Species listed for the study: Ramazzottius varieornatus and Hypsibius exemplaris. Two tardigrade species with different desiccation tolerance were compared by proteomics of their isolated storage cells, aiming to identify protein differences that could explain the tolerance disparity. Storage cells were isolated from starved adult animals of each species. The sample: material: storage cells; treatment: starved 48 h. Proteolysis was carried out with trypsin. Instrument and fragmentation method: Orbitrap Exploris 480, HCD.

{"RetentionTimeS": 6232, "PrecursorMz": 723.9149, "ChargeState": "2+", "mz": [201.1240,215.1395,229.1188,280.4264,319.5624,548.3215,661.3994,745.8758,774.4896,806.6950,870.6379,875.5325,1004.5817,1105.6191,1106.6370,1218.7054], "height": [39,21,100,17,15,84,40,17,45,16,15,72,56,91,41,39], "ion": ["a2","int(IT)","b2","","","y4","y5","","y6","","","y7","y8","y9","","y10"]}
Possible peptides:
1) VEITETLLPLYR (confidence 0.99)
Mods: none
Precursor mass error: +1.6 ppm
Explained intensity: 83%
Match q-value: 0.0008
Protein: Vitellogenin (RvY_01073-1, A0A1D1UL42)
Organism: Ramazzottius varieornatus
Neutral mass: 1445.815 Da
Order not fixed by the main ion series: V1-E2, P9-R12